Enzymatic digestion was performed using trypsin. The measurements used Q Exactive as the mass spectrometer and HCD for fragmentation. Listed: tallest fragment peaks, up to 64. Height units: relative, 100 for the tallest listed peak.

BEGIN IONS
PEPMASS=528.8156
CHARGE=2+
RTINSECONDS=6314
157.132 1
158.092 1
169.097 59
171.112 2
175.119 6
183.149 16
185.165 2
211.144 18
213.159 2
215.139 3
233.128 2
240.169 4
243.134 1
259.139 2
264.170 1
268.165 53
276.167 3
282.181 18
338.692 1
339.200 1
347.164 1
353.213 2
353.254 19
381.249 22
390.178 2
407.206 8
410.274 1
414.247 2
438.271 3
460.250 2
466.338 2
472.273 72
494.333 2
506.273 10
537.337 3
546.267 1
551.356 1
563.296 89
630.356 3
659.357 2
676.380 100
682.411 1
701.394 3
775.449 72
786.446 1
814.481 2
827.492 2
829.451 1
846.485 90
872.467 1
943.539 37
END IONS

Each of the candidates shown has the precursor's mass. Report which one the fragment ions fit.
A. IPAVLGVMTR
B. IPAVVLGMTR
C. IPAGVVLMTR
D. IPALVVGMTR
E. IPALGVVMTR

Choice A, IPAVLGVMTR. How many b and y ions does each candidate match? 16 for A, 12 for B, 12 for C, 11 for D and 11 for E.

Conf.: high, 99%
Peak assignments: 175.119 (y1) | 276.167 (y2) | 407.206 (y3) | 506.273 (y4) | 563.296 (y5) | 676.380 (y6) | 338.692 (y6++) | 775.449 (y7) | 846.485 (y8) | 943.539 (y9) | 472.273 (y9++) | 211.144 (b2) | 282.181 (b3) | 381.249 (b4) | 494.333 (b5) | 551.356 (b6) | 158.092 (y1-NH3) | 259.139 (y2-NH3) | 390.178 (y3-NH3) | 546.267 (y5-NH3) | 659.357 (y6-NH3) | 264.170 (b3-H2O) | 183.149 (a2) | 353.254 (a4) | 466.338 (a5) | 169.097 (internal-PA) | 171.112 (internal-AV) | 185.165 (internal-VL-CO) | 213.159 (internal-VL) | 268.165 (internal-PAV) | 438.271 (internal-PAVLG) | 537.337 (internal-PAVLGV)